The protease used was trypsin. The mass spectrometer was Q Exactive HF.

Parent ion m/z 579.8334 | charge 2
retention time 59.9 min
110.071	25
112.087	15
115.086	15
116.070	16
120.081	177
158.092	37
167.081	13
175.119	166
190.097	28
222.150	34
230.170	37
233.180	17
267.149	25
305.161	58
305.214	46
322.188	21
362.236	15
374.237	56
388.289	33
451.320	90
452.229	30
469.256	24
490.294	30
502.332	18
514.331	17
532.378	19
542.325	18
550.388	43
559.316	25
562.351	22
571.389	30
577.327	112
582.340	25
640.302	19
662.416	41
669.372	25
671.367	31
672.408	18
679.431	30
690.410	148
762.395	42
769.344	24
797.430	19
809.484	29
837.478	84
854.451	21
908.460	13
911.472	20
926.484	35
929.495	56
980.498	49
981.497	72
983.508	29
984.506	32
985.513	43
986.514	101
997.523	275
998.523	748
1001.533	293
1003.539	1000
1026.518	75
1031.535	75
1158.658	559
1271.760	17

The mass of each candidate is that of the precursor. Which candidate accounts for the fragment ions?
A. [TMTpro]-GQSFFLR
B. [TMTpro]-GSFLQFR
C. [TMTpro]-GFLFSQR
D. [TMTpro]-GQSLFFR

Candidate D: [TMTpro]-GQSLFFR. Match counts for b and y ions: 7 for A, 5 for B, 3 for C and 11 for D.

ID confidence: confident, 99%
Marked peaks: 112.087 -> imm(R-17), 120.081 -> imm(F), 158.092 -> y1-17, 175.119 -> y1, 305.161 -> y2-17, 305.214 -> cleaved tag, 322.188 -> y2, 362.236 -> b1, 452.229 -> y3-17, 469.256 -> y3, 490.294 -> b2, 559.316 -> b3-18, 577.327 -> b3, 582.340 -> y4, 662.416 -> a4, 669.372 -> y5, 690.410 -> b4, 797.430 -> y6, 809.484 -> a5, 837.478 -> b5, 1158.658 -> p